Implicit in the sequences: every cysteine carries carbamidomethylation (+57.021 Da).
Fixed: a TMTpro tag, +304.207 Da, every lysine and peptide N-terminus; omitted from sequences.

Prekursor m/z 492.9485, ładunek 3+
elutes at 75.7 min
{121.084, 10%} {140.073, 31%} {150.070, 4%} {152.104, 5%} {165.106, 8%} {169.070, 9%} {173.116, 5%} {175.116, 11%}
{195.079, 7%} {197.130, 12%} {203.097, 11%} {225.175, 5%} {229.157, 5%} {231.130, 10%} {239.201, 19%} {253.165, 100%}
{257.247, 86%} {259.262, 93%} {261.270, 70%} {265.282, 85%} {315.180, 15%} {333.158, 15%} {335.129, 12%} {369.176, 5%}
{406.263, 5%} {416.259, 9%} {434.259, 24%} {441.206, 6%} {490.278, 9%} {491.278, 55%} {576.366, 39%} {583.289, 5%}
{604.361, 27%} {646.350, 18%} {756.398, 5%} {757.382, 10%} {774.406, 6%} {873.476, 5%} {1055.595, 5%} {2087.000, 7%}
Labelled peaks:
mz,ion
175.12,y1+
416.26,y3+
646.35,y5+
774.41,y6+
873.48,y7+
434.26,b1+
491.28,b2+
604.36,b3+
756.40,y6-H2O+
757.38,y6-NH3+
406.26,a1+
576.37,a3+
Best match: EGIVQTEQIR
ID confidence: almost certain
PTMs: only the fixed ones
Calculated mass: 1475.8268 Da
Precursor error: -2.1 ppm
Explained intensity: 25%
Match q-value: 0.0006
Neutral mass: 1475.824 Da

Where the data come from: The analysed material came from Cricetulus griseus. The sample: run type: fraction series; strain: CHO-K1 GS; material: cells; extract: tryptic peptides, high pH reversed-phase fraction; fraction: fraction 1. The protein sample was treated with trypsin for digestion. MS instrument: timsTOF Pro.